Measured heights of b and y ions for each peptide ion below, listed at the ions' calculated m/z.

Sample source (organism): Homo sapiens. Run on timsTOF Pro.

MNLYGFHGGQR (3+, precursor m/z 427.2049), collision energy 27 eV
{246.091, 80} b2
{277.643, 85} y5^2
{360.199, 55} y3
{379.688, 100} y7^2
{417.220, 58} y4
{461.220, 93} y8^2
{553.248, 66} b10^2
{554.279, 78} y5
{579.260, 70} b5
{701.348, 73} y6
{758.369, 93} y7
{921.433, 35} y8

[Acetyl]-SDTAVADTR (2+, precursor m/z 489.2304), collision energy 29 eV
{276.167, 62} y2
{346.124, 55} b3
{391.194, 38} y3
{417.162, 45} b4
{462.231, 100} y4
{561.299, 98} y5
{632.336, 49} y6
{733.384, 39} y7
{848.411, 30} y8

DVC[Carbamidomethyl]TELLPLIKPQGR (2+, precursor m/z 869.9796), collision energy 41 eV
{375.133, 16} b3
{457.252, 100} y4
{476.181, 11} b4
{585.347, 31} y5
{605.224, 40} b5
{698.431, 41} y6
{718.308, 41} b6
{811.515, 29} y7
{831.392, 37} b7
{908.568, 87} y8
{1021.652, 36} y9
{1134.736, 7} y10
{1154.613, 15} b10
{1263.778, 17} y11
{1282.708, 25} b11
{1364.826, 27} y12